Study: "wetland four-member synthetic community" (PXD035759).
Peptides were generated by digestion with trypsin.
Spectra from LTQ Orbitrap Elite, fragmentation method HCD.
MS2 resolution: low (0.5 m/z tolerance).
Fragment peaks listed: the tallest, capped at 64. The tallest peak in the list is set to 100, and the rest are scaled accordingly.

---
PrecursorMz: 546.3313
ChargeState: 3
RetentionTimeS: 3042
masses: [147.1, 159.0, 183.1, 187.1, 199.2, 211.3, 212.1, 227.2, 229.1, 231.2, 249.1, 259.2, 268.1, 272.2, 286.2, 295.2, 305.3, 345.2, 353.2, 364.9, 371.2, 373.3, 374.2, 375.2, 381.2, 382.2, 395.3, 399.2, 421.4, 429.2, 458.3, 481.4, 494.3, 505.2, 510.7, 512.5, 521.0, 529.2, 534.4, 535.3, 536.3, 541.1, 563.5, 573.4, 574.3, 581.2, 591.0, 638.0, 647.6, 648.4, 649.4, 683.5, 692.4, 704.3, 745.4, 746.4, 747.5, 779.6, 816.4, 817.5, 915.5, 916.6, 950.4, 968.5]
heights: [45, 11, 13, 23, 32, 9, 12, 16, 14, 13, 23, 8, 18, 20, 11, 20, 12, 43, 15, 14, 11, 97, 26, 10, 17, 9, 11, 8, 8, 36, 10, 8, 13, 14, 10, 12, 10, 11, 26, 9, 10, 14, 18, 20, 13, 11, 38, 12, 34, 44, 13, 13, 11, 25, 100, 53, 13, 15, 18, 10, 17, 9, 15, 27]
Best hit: LISVVPIGIPNYVPR
Conf.: confident
Lower-ranked matches: n/a
PTMs: none
Molecular formula: C78H129N19O19
Intensity explained: 42%
Protein's organism: Ruminiclostridium cellulolyticum
Neutral mass: 1635.972 Da
Explained peaks:
199.2  a2
227.2  b2
272.2  y2
371.2  y3
373.3  y6^2
395.3  b4-18
458.3  y8^2
494.3  b5-18
512.5  b5
534.4  y4
535.3  y4 isotope
563.5  y10^2
648.4  y5
649.4  y5 isotope
683.5  b13^2
745.4  y6
746.4  y6 isotope
779.6  b8
915.5  y8
916.6  y8 isotope